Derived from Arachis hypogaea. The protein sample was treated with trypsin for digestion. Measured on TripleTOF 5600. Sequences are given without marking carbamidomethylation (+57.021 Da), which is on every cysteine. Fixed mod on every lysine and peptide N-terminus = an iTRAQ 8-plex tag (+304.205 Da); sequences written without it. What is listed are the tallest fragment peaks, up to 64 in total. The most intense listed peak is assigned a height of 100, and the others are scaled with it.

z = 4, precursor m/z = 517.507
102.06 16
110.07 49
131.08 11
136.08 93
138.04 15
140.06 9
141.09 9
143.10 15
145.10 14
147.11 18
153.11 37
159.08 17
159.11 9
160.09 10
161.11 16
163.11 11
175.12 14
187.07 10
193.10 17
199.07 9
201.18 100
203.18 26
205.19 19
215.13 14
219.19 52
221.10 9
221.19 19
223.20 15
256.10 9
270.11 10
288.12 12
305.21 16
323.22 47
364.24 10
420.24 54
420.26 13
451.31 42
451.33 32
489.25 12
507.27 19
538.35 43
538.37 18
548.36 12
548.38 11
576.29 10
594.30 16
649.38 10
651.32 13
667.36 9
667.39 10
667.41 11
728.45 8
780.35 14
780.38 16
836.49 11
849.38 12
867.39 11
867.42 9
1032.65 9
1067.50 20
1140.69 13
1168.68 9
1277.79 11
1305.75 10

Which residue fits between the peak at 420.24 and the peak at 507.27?
A gap of 87.03 fits serine (S), residue mass 87.03.

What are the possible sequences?
DSSGESAELGYESK - 0.99

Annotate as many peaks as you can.
- 102.06: imm(E)
- 136.08: imm(Y)
- 420.24: b1
- 451.31: y1
- 489.25: b2-H2O
- 507.27: b2
- 538.35: y2
- 576.29: b3-H2O
- 594.30: b3
- 649.38: y3-H2O
- 651.32: b4
- 667.39: y3
- 780.35: b5
- 849.38: b6-H2O
- 867.39: b6

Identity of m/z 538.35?
You are looking at y2 at m/z 538.35, which corresponds to the last 2 residues (SK), charge 1+.

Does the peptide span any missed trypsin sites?
Zero.

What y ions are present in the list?
y1, y2 and y3.